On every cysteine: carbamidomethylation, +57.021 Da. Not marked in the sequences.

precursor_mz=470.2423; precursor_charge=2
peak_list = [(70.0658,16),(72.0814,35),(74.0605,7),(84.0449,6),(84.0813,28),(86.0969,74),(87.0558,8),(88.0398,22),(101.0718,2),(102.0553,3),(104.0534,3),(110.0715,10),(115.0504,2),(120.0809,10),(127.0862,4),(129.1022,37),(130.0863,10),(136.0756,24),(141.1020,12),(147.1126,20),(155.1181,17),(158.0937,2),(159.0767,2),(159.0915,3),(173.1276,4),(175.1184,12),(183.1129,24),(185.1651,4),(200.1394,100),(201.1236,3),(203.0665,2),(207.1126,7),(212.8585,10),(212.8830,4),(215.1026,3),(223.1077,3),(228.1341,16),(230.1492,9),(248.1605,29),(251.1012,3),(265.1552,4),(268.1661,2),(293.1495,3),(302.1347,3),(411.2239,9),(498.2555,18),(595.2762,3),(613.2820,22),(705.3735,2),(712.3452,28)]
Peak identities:
y1 147.1126
y2 248.1605
y3 411.2239
y4 498.2555
y5 613.2820
y6 712.3452
b2 228.1341
y1-H2O 129.1022
y1-NH3 130.0863
y2-H2O 230.1492
y5-H2O 595.2762
a1 87.0558
a2 200.1394
internal DS 203.0665
internal VD 215.1026
internal SY-CO 223.1077
internal SY 251.1012
internal VDS 302.1347
imm. V 72.0814
imm. T 74.0605
imm. K-NH3 84.0813
imm. L/I 86.0969
imm. D 88.0398
imm. Y 136.0756
Plausible peptides:
1. NLVDSYTK, very high, 99%
Monoisotopic mass: 938.4709 Da
Mass error: -0.9 ppm
Matched intensity: 75%
Bonds covered: 6 of 7
Taxon: Dreissena polymorpha

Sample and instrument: The biological source of the sample is Dreissena polymorpha. Digest: trypsin. Run on Q Exactive HF.